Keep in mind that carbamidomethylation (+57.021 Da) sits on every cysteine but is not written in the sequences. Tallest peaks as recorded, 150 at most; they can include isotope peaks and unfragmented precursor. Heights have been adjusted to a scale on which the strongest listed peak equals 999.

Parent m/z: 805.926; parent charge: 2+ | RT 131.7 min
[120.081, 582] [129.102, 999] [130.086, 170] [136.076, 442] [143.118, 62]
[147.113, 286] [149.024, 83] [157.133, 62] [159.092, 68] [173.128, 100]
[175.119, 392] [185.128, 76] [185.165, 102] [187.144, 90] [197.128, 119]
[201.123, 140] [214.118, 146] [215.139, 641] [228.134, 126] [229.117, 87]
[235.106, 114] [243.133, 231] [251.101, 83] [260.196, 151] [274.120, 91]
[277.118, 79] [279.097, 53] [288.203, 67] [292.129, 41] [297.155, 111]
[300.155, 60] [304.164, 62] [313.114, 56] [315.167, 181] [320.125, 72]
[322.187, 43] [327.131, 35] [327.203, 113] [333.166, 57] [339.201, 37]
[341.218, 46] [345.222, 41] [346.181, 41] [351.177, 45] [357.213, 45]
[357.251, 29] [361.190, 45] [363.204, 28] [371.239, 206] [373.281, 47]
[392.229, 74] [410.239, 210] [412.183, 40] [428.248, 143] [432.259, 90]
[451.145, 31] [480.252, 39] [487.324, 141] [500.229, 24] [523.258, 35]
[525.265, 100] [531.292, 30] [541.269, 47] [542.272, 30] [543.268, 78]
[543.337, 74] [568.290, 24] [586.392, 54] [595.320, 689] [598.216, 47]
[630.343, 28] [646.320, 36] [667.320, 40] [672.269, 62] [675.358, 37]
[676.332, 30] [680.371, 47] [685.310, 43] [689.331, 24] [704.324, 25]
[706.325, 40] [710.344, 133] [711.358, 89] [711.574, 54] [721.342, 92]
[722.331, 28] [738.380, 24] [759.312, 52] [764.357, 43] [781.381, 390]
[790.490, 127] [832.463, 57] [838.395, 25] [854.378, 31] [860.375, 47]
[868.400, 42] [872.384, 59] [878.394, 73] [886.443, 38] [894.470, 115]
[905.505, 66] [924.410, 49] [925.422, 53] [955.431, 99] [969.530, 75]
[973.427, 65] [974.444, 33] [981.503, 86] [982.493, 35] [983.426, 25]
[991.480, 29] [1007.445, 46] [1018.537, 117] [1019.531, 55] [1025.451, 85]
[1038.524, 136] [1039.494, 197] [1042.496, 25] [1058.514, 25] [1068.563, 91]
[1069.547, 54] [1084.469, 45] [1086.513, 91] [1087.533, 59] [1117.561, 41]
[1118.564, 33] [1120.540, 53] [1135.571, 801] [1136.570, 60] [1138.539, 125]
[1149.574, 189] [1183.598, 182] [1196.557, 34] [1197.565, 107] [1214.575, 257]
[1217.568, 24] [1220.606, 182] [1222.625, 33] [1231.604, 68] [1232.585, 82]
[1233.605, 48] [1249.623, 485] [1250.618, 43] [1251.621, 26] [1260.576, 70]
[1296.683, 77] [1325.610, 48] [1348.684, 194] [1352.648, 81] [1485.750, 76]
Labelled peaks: y1 147.113; y2 260.196; y3 373.281; y4 487.324; y5 586.392; y7 790.490; y8 905.505; y9 1068.563; y10 1183.598; y11 1296.683; b3 315.167; b4 428.248; b8 878.394; b9 1025.451; b12++ 676.332; y1-H2O 129.102; y1-NH3 130.086; b3-H2O 297.155; b4-H2O 410.239; b5-H2O 525.265; b8-H2O 860.375; b9-H2O 1007.445; b12-H2O++ 667.320; int. GFV 304.164; int. DGF 320.125; int. VNL 327.203; int. NLI 341.218; int. KLD 357.213; int. FVN 361.190; int. DYDG 451.145; imm. F 120.081; imm. Y 136.076
Shortlist:
#1 EGKLDYDGFVNLIK, very strong, 99%
PTMs: none
Monoisotopic mass: 1609.8352 Da
Explained intensity: 30%
Backbone bonds with an ion: 11 of 13
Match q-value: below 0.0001
Protein's organism: Schistosoma mansoni
Observed mass: 1609.837 Da
Stretches of unproven order: E1-K3

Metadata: Species: Schistosoma mansoni. The sample: material: male posterior third (back end); time: adult, 45 days after mouse infection; sex: male. The digesting enzyme was trypsin.